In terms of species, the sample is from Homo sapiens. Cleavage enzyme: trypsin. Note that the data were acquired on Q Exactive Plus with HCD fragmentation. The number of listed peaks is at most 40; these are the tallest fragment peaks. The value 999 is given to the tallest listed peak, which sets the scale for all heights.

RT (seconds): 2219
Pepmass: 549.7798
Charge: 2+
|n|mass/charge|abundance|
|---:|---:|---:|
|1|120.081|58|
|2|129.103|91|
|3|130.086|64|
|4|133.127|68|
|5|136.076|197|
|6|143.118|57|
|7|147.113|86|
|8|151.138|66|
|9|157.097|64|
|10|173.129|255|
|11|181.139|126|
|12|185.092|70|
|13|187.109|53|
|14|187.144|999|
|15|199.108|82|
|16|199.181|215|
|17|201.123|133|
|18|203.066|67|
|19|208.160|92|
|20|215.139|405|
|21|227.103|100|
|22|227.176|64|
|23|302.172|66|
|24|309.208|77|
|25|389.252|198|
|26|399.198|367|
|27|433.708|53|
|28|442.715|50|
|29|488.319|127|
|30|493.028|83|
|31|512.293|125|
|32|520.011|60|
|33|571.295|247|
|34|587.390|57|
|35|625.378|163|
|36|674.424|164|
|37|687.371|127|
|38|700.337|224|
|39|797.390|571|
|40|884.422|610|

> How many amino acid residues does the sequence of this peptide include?
The peptide is 9 residues long.

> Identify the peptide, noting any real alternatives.
TLSPEFNER(+6) (confident, 99%)

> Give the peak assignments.
- 181.14: y1
- 571.30: y4
- 700.34: y5
- 797.39: y6
- 399.20: y6 2+
- 884.42: y7
- 442.72: y7 2+
- 215.14: b2
- 302.17: b3
- 433.71: y7-H2O 2+
- 187.14: a2
- 157.10: internal-SP-CO
- 173.13: internal-LS-CO
- 185.09: internal-SP
- 199.11: internal-PE-CO
- 201.12: internal-LS
- 227.10: internal-PE
- 120.08: Imm-F

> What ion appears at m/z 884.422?
Peak at m/z 884.422, assigned y7: the last 7 residues (SPEFNER), charge 1+.

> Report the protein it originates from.
Extended synaptotagmin-1 (ESYT1, Q9BSJ8), residues 1032 to 1040.

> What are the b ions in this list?
b2 and b3.

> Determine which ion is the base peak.
m/z 187.144 is due to a2, that is, the first 2 residues (TL), charge 1+, minus CO.